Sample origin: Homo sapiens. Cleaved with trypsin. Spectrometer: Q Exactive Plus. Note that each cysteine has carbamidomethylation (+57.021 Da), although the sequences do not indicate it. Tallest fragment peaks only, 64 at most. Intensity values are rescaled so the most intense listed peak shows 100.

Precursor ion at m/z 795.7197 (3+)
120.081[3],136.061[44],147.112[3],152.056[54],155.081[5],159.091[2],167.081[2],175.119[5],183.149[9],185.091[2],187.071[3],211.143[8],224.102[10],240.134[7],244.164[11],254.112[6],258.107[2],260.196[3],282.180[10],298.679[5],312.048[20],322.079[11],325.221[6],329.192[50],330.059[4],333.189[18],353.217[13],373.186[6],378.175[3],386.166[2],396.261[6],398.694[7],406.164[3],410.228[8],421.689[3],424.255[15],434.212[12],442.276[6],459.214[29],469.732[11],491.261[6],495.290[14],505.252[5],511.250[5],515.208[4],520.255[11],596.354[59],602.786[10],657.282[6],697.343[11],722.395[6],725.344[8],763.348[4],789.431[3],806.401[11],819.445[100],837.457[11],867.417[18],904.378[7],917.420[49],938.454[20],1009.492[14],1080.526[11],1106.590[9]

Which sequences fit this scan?
AAPLAAGGEEAAATTSVPGS[+79.9663]PGLPGR
Match probability: 99%

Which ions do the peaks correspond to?
y9-H3PO4 = 819.445, y6 = 596.354, y3 = 329.192, y9 = 917.420, y9^2 = 459.214, b11 = 938.454, b10 = 867.417, y7-H3PO4^2 = 333.189, b5 = 424.255, b12 = 1009.492, b6 = 495.290, b4 = 353.217, b13 = 1080.526, int(PGS[+79.9663]) = 322.079, int(APL) = 282.180, y12^2 = 602.786, y12-H3PO4 = 1106.590, int(PL-CO) = 183.149, int(PL) = 211.143, y9-H3PO4^2 = 410.228, b3 = 240.134, a5 = 396.261, y4 = 442.276, y8-H3PO4 = 722.395, a4 = 325.221, y6^2 = 298.679, y1 = 175.119, int(PG) = 155.081, y7 = 763.348, int(GE) = 187.071